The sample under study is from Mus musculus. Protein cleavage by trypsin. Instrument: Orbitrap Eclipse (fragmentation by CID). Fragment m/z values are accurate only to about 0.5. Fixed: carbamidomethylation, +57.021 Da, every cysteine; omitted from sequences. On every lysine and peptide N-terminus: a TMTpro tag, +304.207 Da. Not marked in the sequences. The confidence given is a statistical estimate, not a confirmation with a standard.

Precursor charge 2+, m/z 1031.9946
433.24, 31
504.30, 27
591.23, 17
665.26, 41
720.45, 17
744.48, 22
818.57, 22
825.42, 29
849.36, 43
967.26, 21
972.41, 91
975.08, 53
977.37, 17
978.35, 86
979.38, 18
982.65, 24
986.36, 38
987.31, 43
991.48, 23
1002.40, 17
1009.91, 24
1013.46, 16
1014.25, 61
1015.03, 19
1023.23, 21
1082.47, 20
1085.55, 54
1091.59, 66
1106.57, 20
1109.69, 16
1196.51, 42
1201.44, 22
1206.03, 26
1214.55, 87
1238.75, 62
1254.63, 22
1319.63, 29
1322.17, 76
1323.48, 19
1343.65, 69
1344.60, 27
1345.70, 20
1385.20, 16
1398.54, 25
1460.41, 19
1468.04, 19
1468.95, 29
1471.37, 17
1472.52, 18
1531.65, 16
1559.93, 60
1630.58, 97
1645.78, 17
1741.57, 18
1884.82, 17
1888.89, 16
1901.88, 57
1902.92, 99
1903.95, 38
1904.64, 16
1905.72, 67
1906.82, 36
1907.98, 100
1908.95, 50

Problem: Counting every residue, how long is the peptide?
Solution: Peptide length = 14 residues.

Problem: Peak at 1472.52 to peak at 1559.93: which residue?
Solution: The match is serine (S): gap 87.41, residue mass 87.03.

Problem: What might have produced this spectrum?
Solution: QASEEELFCSFQQR
Probability: 99%
Also possible: none

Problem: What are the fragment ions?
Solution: 665.26 y5; 825.42 y6; 972.41 y7; 1085.55 y8; 1214.55 y9; 1343.65 y10; 1472.52 y11; 1559.93 y12; 1630.58 y13; 433.24 b1; 504.30 b2; 591.23 b3; 720.45 b4; 849.36 b5; 978.35 b6; 1091.59 b7; 1238.75 b8; 1398.54 b9; 1888.89 b13; 1023.23 p-H2O^2; 979.38 b6 iso1; 1344.60 y10 iso1

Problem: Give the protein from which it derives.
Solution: Probable imidazolonepropionase (Amdhd1, Q9DBA8), residues 128 to 141.

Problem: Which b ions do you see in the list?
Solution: b1, b2, b3, b4, b5, b6, b7, b8, b9 and b13.

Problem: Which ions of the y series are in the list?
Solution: y5, y6, y7, y8, y9, y10, y11, y12 and y13.